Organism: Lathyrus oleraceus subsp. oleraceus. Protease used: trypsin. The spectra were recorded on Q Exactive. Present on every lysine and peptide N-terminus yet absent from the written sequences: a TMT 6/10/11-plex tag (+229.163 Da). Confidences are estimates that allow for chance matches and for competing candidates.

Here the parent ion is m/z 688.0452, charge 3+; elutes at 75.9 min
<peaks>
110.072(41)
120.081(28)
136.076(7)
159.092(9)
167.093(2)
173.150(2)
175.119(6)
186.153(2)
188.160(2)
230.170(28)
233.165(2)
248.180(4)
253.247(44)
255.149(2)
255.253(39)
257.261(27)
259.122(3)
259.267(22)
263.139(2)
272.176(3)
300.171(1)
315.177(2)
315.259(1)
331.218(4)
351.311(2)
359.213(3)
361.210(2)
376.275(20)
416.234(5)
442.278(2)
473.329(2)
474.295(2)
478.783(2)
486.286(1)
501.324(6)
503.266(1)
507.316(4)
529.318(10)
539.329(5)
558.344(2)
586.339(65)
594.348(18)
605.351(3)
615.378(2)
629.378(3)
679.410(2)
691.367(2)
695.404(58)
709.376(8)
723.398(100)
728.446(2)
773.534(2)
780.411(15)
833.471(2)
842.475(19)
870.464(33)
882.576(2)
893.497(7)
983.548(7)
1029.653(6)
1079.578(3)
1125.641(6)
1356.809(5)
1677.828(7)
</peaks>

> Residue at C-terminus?
Lysine, written K.

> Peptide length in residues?
The peptide is 14 residues long.

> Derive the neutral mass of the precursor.
From (m/z − 1.00728) × 3 we get 2061.114 Da.

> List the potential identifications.
EGLGHFLWLADSMK
Estimated confidence: confident
Close rivals: none found

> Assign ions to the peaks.
110.072 -> imm. H, 120.081 -> imm. F, 159.092 -> imm. W, 230.170 -> cleaved tag, 272.176 -> LW-28 internal, 300.171 -> LW internal, 331.218 -> a1, 359.213 -> b1, 376.275 -> y1, 416.234 -> b2, 501.324 -> a3, 507.316 -> y2, 529.318 -> b3, 558.344 -> a4, 586.339 -> b4, 594.348 -> y3, 691.367 -> y4-18, 695.404 -> a5, 709.376 -> y4, 723.398 -> b5, 780.411 -> y5, 842.475 -> a6, 870.464 -> b6, 893.497 -> y6, 983.548 -> b7, 1079.578 -> y7